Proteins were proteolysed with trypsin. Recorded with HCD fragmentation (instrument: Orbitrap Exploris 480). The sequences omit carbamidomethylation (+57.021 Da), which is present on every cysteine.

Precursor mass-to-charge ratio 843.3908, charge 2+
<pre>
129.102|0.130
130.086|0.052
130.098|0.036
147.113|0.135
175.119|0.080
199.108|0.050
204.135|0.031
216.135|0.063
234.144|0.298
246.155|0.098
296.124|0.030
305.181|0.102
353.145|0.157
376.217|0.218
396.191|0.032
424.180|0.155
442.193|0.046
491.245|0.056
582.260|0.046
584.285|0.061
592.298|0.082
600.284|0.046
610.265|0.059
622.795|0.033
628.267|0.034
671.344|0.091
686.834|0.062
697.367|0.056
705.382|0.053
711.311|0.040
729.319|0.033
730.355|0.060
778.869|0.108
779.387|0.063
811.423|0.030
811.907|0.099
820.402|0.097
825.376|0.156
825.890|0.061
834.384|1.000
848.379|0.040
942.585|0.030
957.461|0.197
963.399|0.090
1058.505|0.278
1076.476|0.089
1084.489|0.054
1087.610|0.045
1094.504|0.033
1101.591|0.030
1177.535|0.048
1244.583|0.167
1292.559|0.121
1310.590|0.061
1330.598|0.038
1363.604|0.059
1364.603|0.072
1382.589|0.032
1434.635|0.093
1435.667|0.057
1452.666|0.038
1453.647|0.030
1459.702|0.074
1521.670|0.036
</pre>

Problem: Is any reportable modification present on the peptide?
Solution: Modifications to report: none.

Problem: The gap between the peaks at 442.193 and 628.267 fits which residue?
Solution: Delta = 186.074; match: tryptophan (W) (residue mass 186.079).

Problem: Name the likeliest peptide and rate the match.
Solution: EPSGAWTHDITDAASK (almost certain)

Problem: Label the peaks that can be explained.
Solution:
y1-H2O+ 129.102
y1-NH3+ 130.086
y1+ 147.113
a2+ 199.108
y2-H2O+ 216.135
y2+ 234.144
b3-H2O+ 296.124
y3+ 305.181
b4-H2O+ 353.145
y4+ 376.217
b5-H2O+ 424.180
b5+ 442.193
y5+ 491.245
y6+ 592.298
b6-H2O+ 610.265
y11++ 622.795
b6+ 628.267
y13++ 686.834
y7+ 705.382
b7-H2O+ 711.311
b7+ 729.319
y14++ 730.355
y15++ 778.869
y8+ 820.402
precursor-H2O++ 834.384
b8-H2O+ 848.379
y9+ 957.461
b9-H2O+ 963.399
y10+ 1058.505
b10-H2O+ 1076.476
b10+ 1094.504
b11-H2O+ 1177.535
y11+ 1244.583
b12-H2O+ 1292.559
b12+ 1310.590
b13-H2O+ 1363.604
b13-H2O+ isotope 1364.603
b14-H2O+ 1434.635
b14+ 1452.666
y14+ 1459.702
b15-H2O+ 1521.670

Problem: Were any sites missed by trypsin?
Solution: No missed cleavages.

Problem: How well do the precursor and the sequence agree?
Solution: The calculated m/z comes out at 843.3919, for an error of -1.3 ppm.